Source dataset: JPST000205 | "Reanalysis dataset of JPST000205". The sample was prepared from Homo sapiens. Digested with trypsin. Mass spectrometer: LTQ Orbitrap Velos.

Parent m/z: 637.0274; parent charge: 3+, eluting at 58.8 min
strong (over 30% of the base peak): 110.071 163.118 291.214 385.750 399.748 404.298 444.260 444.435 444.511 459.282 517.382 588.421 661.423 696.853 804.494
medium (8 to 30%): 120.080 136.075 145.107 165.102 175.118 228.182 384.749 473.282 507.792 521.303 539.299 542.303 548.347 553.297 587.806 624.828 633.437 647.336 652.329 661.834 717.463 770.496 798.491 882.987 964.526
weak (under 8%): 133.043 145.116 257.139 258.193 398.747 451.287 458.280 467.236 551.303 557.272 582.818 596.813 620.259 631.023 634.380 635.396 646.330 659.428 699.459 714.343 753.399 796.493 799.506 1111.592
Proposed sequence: [+144.1021]-K[+144.1021]MIHFC[+57.0215]SEALLK[+144.1021]
Posterior probability: 0.99
Monoisotopic mass: 1908.0691 Da | Precursor mass error: -4.6 ppm | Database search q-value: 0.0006 | Source protein: E3 ubiquitin-protein ligase HECTD1 (HECTD1, Q9ULT8) | Location: 550-561 | Taxon: Homo sapiens | Precursor neutral mass: 1908.060 Da | Stretches of unproven order: K1-M2
Peak assignments: 110.071 = Imm-H | 120.080 = Imm-F | 133.043 = Imm-C(cam) | 145.107 = whole tag | 291.214 = y1+ | 399.748 = b4++ | 404.298 = y2+ | 473.282 = b5++ | 517.382 = y3+ | 548.347 = b2+ | 553.297 = b6++ | 587.806 = b7-H2O++ | 588.421 = y4+ | 596.813 = b7++ | 624.828 = y9++ | 631.023 = p-H2O+++ | 633.437 = a3+ | 652.329 = b8-H2O++ | 696.853 = b9++ | 717.463 = y5+ | 753.399 = b10++ | 770.496 = a4+ | 798.491 = b4+ | 799.506 = b4+ 13C | 804.494 = y6+ | 964.526 = y7+ | 1111.592 = y8+